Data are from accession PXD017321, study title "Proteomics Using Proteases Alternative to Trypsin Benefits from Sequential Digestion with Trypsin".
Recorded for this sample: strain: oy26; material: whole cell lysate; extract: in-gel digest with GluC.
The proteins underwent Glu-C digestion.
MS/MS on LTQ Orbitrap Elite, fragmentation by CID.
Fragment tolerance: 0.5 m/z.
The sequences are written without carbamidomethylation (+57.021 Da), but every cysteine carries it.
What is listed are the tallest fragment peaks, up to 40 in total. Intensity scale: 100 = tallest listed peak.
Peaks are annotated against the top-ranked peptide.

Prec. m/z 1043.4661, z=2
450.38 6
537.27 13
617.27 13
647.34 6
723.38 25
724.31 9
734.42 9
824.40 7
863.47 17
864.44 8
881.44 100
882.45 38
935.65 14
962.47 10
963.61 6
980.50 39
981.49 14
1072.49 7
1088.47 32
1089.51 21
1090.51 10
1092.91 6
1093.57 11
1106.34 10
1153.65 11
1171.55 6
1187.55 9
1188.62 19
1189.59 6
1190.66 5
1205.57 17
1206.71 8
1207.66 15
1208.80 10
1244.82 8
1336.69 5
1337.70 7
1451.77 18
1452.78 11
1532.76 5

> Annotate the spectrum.
y4 (450.38), y5 (537.27), y6 (723.38), y7 (824.40), y8 (881.44), y9 (980.50), y10 (1093.57), y11 (1207.66), y12 (1336.69), y13 (1451.77), b10 (1205.57), y8-H2O (863.47), y9-H2O (962.47), b5-H2O (617.27), b9-H2O (1088.47), b10-H2O (1187.55), b10-NH3 (1188.62), b13-NH3 (1532.76), y6 13C (724.31), y8 13C (882.45), y9-H2O 13C (963.61), y9 13C (981.49), b10 13C (1206.71), y11 13C (1208.80), y13 13C (1452.78)

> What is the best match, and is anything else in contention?
EIDNYDENLVGTWSSKSE
Reliability: 99%

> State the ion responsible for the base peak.
The peak at m/z 881.44 comes from y8, that is, the last 8 residues (GTWSSKSE), charge 1+.